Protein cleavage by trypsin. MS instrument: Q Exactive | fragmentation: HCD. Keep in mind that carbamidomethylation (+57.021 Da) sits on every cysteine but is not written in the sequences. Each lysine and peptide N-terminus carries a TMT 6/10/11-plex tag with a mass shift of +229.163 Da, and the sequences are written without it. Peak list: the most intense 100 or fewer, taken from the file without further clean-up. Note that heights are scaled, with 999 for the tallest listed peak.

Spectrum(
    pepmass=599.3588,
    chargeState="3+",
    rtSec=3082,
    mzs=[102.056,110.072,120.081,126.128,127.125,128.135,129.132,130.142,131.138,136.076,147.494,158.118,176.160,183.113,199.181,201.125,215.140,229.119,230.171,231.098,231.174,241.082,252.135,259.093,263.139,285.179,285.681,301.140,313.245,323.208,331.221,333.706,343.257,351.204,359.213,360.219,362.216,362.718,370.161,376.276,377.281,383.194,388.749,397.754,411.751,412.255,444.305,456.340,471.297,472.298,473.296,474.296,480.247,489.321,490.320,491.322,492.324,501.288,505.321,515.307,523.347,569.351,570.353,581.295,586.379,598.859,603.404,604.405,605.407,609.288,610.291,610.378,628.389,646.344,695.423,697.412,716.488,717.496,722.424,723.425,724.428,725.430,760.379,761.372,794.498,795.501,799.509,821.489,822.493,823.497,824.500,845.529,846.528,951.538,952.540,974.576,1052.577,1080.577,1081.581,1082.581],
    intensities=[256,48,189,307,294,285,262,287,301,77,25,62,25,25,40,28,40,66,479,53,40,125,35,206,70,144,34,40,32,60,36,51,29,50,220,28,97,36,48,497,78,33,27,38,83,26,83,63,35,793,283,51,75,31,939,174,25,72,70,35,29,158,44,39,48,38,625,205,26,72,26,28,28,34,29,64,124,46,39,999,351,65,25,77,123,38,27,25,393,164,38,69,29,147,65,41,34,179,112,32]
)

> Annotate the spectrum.
y1 (376.28), y2 (490.32), y3 (603.40), y4 (716.49), y5 (845.53), y6 (974.58), b1 (359.21), b2 (472.30), b3 (569.35), b5 (723.43), b6 (822.49), b7 (951.54), b8 (1080.58), y3-NH3 (586.38), a1 (331.22), a2 (444.31), a6 (794.50), a8 (1052.58), internal VE-CO (201.13), internal VE (229.12), internal EE-CO (231.10), internal EE-H2O (241.08), internal PPG (252.14), internal EE (259.09), internal PPGV (351.20), internal PGVE (383.19), internal PPGVE (480.25), internal PPGVEE (609.29), Imm-E (102.06), intact tag (230.17), reporter ion (126.13), reporter ion (127.13), reporter ion (128.14), reporter ion (129.13), reporter ion (130.14), reporter ion (131.14), intact tag 13C (231.17), b1 13C (360.22), y1 13C (377.28), y2 13C (491.32), y2 13C2 (492.32), b3 13C (570.35), y3 13C (604.41), y3 13C2 (605.41), internal PPGVEE 13C (610.29), y4 13C (717.50), b5 13C (724.43), b5 13C2 (725.43), a6 13C (795.50), b6 13C (823.50), b6 13C2 (824.50), y5 13C (846.53), b7 13C (952.54), b8 13C (1081.58), b8 13C2 (1082.58)

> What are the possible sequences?
ELPPGVEELLNK
Estimated probability: 0.99
Runners-up: nothing close

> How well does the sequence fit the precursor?
The error is +2.7 ppm relative to the theoretical m/z of 599.3572.